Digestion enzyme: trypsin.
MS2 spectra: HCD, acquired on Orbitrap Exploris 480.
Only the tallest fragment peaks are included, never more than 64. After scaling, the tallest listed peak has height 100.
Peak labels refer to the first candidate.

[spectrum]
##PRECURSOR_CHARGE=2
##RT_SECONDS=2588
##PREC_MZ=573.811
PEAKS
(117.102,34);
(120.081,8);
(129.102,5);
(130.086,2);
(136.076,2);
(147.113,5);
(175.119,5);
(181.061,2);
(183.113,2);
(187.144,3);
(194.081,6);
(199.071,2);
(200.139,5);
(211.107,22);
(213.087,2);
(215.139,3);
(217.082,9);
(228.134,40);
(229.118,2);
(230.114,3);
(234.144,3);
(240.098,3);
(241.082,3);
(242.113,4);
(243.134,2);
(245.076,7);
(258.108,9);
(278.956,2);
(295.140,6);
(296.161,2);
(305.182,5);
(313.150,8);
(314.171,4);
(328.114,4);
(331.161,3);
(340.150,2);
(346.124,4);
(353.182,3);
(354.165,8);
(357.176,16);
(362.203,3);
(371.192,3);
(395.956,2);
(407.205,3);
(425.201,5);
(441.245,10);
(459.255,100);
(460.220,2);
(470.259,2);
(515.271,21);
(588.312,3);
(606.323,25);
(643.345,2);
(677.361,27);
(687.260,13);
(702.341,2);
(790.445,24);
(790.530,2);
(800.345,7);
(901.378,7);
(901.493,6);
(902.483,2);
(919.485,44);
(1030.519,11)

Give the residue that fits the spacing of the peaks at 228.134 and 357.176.
Measured gap 129.042 versus residue mass 129.043: a match to glutamate (E).

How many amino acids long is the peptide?
Peptide length = 11 residues.

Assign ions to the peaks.
147.113 = y1 +K; 305.182 = y3 +SA; 362.203 = y4 +G; 459.255 = y5 +P; 606.323 = y6 +F; 677.361 = y7 +A; 790.445 = y8 +L; 919.485 = y9 +E; 228.134 = b2 +VQ; 357.176 = b3 +E; 470.259 = b4 +L; 129.102 = y1-H2O; 130.086 = y1-NH3; 441.245 = y5-H2O; 588.312 = y6-H2O; 1030.519 = y10-NH3; 515.271 = y10-H2O^2; 211.107 = b2-NH3; 340.150 = b3-NH3; 200.139 = a2; 215.139 = internal EL-CO; 230.114 = internal QE-CO; 240.098 = internal QE-H2O; 242.113 = internal PGS; 243.134 = internal EL; 258.108 = internal QE; 296.161 = internal ELA-H2O; 313.150 = internal PGSA; 314.171 = internal ELA; 353.182 = internal QEL-H2O; 371.192 = internal QEL; 120.081 = imm F

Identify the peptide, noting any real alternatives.
VQELAFPGSAK
Certainty: 99%
Alternative assignments: nothing close

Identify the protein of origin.
Beta-conglycinin alpha' subunit (CG-1, P11827, Glycine max), residues 570 to 580 (not unique: other genes encoding it, 3).